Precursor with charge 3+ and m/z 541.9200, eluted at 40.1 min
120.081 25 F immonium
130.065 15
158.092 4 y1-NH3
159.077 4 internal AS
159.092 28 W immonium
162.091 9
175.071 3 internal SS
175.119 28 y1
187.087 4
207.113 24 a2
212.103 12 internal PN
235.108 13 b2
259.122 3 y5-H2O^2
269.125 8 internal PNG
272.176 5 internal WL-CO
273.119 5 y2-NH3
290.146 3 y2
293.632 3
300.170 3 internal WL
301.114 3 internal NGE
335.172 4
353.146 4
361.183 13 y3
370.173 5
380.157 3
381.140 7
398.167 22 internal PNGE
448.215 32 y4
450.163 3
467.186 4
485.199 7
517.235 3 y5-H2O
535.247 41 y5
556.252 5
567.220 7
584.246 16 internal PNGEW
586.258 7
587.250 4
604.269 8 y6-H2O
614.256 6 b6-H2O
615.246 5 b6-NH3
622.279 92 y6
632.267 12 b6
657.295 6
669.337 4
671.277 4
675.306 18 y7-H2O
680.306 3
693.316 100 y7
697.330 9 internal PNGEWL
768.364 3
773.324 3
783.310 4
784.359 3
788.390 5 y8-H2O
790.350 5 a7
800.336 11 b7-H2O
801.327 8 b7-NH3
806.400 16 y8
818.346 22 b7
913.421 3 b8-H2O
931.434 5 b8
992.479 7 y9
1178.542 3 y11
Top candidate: FSPNGEWLASSSADR (prob. 99%)
Modified residues: none
Calculated mass: 1622.7325 Da
Precursor error: +3.5 ppm
Cleavages seen: 11 of 14
Protein: WD repeat-containing protein 5B (WDR5B, Q86VZ2)

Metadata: Origin (species): Homo sapiens. Peptides were generated by digestion with trypsin. Precursor fragmentation: HCD.